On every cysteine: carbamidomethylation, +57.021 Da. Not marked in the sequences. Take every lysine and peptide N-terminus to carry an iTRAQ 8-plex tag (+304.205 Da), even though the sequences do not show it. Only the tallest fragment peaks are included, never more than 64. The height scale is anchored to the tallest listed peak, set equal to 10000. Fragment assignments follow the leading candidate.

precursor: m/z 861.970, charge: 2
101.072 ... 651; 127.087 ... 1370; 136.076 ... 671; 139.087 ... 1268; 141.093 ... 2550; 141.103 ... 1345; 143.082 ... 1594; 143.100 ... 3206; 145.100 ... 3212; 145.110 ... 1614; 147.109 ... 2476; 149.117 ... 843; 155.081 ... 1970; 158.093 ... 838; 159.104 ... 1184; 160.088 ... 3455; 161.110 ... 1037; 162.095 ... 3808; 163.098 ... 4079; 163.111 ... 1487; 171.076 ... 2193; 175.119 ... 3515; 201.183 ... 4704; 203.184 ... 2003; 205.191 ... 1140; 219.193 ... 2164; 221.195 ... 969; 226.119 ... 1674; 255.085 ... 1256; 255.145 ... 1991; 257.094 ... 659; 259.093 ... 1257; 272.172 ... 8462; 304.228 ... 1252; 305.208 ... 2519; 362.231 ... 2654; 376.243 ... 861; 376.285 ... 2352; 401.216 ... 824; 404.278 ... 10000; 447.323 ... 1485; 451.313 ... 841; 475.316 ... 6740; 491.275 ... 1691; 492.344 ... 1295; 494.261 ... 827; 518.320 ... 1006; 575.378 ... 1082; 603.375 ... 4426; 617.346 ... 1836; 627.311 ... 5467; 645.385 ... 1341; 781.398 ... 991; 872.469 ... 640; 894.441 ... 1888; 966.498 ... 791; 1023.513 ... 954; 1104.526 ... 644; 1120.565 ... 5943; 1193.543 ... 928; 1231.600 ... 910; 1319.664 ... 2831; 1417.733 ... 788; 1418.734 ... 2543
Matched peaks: imm. Q at 101.072, internal PG-CO at 127.087, internal PG at 155.081, y1-NH3 at 158.093, y1 at 175.119, internal QP at 226.119, y2-NH3 at 255.145, internal EE at 259.093, y2 at 272.172, a1 at 376.285, y3 at 401.216, b1 at 404.278, a2 at 447.323, b2 at 475.316, internal PGPLE at 494.261, a3 at 575.378, b3 at 603.375, y5 at 627.311, y8 at 966.498, y9 at 1023.513, y10 at 1120.565, y11-NH3 at 1231.600, y12 at 1319.664
Potential peptides:
- VAQPGPLEPEEPR | 0.99
Formula: C69[13C]7H123N20[15N]O24
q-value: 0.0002
Organism: Homo sapiens
Order not shown by the fragments: P6-E8, P9-E10

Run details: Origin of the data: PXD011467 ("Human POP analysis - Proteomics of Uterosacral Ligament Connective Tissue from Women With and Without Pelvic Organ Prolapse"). Organism(s): Homo sapiens. Protease for the digest: trypsin. Spectra from Q Exactive.